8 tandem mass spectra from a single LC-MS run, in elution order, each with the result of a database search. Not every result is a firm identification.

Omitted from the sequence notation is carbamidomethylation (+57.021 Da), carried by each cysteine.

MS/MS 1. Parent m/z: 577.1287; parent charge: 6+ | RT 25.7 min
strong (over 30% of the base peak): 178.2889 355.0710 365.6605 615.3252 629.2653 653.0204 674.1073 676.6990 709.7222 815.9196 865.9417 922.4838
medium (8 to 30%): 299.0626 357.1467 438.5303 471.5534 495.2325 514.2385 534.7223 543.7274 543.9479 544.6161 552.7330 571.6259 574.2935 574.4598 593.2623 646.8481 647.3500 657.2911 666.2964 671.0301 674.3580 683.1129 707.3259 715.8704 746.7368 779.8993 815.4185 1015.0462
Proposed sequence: GRDANDTGSTEVQVALLTAQINHLQGHFAEHK (good)
Modified residues: none; Elemental formula: C147H233N47O50; Share of listed intensity explained: 63%; Bonds covered: 12 of 31; Source protein: Small ribosomal subunit protein uS15 (rpsO, Q8X9M2); Position in protein: 16-47; Protein's organism: Escherichia coli
Marked peaks: 357.15 = b7-NH3^2; 365.66 = b7^2; 514.24 = b5; 543.73 = b11-H2O^2; 543.95 = y14^3; 552.73 = b11^2; 574.29 = precursor-NH3^6; 574.46 = precursor-NH3^6 isotope; 593.26 = b12-H2O^2; 615.33 = y16^3; 629.27 = b6; 653.02 = y17^3; 657.29 = b13-H2O^2; 666.30 = b13^2; 676.70 = y18^3; 709.72 = y19^3; 715.87 = y12^2; 779.90 = y13^2; 815.42 = y14^2; 815.92 = y14^2 isotope; 865.94 = y15^2; 922.48 = y16^2

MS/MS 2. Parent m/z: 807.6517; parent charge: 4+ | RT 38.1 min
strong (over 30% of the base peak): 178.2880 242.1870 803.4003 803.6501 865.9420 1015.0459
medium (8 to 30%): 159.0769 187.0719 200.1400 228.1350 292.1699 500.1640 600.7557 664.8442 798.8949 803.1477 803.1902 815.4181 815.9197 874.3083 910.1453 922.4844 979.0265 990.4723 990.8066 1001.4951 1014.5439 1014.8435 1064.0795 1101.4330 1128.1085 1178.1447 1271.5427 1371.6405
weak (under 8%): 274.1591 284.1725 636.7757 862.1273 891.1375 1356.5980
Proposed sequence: DAN[-17.0265]DTGSTEVQVALLTAQINHLQGHFAEHK (speculative)
Marked peaks: 159.08 = a2; 187.07 = b2; 200.14 = int. VQ-CO; 228.14 = int. VQ; 284.17 = y2; 500.16 = b5; 803.15 = precursor-H2O^4; 803.40 = precursor-NH3^4; 803.65 = precursor-NH3^4 isotope; 815.42 = y14^2; 815.92 = y14^2 isotope; 862.13 = y23^3; 865.94 = y15^2; 874.31 = b9; 891.14 = y24^3; 910.15 = y25^3; 922.48 = y16^2; 979.03 = y17^2; 1014.54 = y18^2; 1015.05 = y18^2 isotope; 1064.08 = y19^2; 1101.43 = b11; 1128.11 = y20^2; 1271.54 = b13

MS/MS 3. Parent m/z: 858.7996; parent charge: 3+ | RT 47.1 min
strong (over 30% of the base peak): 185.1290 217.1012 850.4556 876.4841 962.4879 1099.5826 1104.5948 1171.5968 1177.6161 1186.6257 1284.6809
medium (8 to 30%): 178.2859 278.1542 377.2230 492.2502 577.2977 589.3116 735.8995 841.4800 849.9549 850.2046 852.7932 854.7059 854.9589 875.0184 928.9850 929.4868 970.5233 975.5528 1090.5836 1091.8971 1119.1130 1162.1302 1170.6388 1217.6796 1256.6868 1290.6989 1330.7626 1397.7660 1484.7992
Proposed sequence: no reliable match

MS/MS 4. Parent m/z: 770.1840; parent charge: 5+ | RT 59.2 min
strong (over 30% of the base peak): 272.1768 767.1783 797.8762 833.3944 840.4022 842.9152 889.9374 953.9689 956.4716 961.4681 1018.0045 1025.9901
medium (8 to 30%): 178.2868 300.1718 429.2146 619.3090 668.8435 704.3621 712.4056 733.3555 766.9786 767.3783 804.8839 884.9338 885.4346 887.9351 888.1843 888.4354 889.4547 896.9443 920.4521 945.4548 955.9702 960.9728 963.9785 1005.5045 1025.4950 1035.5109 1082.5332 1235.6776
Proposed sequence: no confident match

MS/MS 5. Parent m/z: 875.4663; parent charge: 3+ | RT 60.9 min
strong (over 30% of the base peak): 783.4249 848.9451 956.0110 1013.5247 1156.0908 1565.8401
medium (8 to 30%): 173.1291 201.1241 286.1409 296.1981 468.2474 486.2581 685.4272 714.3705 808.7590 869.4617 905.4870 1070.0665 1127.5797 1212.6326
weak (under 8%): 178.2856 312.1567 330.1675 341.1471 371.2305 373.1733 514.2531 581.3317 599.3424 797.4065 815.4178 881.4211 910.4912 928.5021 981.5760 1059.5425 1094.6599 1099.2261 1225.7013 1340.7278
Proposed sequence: LSLGDLDTLMPQDMIN[-17.0265]AKPISAAVK (fair)
Marked peaks: 173.13 = a2; 201.12 = b2; 286.14 = int. LGD; 296.20 = b3-H2O; 312.16 = int. LDT-H2O; 330.17 = int. LDT; 341.15 = int. PQD; 371.23 = b4; 373.17 = int. SLGD; 468.25 = b5-H2O; 486.26 = b5; 581.33 = b6-H2O; 599.34 = b6; 685.43 = y7; 714.37 = b7; 783.42 = y15^2; 797.41 = b8-H2O; 808.76 = y23^3; 815.42 = b8; 848.95 = y16^2; 869.46 = precursor-H2O^3; 905.49 = y17^2; 910.49 = b9-H2O; 928.50 = b9; 956.01 = y18^2; 981.58 = y10; 1013.52 = y19^2; 1059.54 = b10; 1070.07 = y20^2; 1094.66 = y11; 1127.58 = y21^2; 1156.09 = y22^2; 1212.63 = y23^2; 1225.70 = y12; 1340.73 = y13; 1565.84 = y15

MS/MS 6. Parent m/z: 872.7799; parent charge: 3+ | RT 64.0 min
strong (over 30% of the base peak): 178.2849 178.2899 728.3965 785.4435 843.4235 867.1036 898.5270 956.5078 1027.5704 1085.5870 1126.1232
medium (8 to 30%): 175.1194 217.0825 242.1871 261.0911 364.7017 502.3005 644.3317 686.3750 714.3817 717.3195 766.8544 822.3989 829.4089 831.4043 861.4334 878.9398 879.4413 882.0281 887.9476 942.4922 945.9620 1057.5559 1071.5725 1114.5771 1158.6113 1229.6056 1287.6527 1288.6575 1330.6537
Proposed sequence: TDLDKLVIEMETNGTIDPEE[+14.0157]AIR (fair); else TDLDKLVIEMETNGTIDPE[+14.0157]EAIR (speculative)
Positional isomers that this scan does not fully resolve.
Source protein: DNA-directed RNA polymerase subunit alpha (rpoA, P0A7Z6); Position in protein: 196-218; Protein's organism: Escherichia coli
Marked peaks (best match): 175.12 = y1; 217.08 = b2; 242.19 = int. KL; 261.09 = int. EM; 364.70 = y6^2; 502.30 = y4; 644.33 = b11^2; 686.38 = b6; 728.40 = y6; 785.44 = b7; 822.40 = b15-NH3^2; 843.42 = y7; 867.10 = precursor-NH3^3; 878.94 = b16-NH3^2; 879.44 = b16-NH3^2 isotope; 898.53 = b8; 956.51 = y8; 1027.57 = b9; 1057.56 = y9; 1114.58 = y10; 1158.61 = b10; 1287.65 = b11; 1288.66 = b11 isotope

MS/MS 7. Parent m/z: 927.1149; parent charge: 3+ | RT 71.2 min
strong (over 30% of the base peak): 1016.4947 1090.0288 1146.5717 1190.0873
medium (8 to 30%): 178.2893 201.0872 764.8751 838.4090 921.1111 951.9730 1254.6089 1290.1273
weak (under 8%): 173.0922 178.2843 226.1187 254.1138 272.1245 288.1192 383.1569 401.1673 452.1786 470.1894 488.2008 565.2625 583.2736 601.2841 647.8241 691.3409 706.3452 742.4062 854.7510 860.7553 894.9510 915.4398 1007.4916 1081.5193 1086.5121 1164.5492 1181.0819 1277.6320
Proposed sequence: unidentified

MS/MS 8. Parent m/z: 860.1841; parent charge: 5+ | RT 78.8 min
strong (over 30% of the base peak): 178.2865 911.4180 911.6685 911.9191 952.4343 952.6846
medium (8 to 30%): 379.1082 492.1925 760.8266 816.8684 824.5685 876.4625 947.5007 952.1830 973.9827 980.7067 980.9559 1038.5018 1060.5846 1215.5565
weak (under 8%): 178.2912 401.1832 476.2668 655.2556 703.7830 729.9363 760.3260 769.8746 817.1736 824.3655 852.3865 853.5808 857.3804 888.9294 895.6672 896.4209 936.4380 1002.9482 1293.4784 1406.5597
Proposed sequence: W[+31.9898]CIYPM[+15.9949]YDFTHCISDALEGITHSLCTLEFQDNRR (speculative)
Marked peaks: 379.11 = b2; 492.19 = b3; 655.26 = b4; 769.87 = y12^2; 888.93 = y14^2; 973.98 = y16^2; 1038.50 = y17^2

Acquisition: Sample from Escherichia coli. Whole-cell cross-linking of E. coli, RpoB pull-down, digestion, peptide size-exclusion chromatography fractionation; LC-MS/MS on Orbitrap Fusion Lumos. The sample: fraction: peptide SEC fraction 6. The proteins were cleaved with trypsin. Fragment spectra were generated by HCD and measured on Orbitrap Fusion Lumos.